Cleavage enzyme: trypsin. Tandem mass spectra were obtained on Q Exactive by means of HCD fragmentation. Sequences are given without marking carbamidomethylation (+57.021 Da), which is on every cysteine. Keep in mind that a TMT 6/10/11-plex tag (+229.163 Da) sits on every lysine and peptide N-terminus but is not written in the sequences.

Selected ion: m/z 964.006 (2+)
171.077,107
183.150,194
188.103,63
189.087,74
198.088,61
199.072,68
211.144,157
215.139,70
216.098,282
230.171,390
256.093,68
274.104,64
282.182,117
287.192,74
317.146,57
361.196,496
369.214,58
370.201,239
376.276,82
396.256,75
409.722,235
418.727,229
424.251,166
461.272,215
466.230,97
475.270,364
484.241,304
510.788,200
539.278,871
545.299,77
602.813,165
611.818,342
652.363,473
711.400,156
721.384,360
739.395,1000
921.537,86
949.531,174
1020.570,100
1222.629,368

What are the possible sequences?
GHDLSPLASDILTNTSG (confidence 0.99)

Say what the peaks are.
171.077	int TS-H2O
183.150	int PL-CO
188.103	int TN-CO
189.087	int TS
198.088	int TN-H2O
211.144	int PL
215.139	int LT
216.098	int TN
230.171	whole tag
256.093	int ASD-H2O
274.104	int ASD
282.182	int PLA
287.192	b1
317.146	int TNT
369.214	int SPLA
396.256	a2
424.251	b2
484.241	int PLASD
510.788	b8 2+
539.278	b3
545.299	b9-H2O 2+
602.813	b10-H2O 2+
611.818	b10 2+
652.363	b4
711.400	a5
721.384	b5-H2O
739.395	b5
921.537	a7
949.531	b7
1020.570	b8
1222.629	b10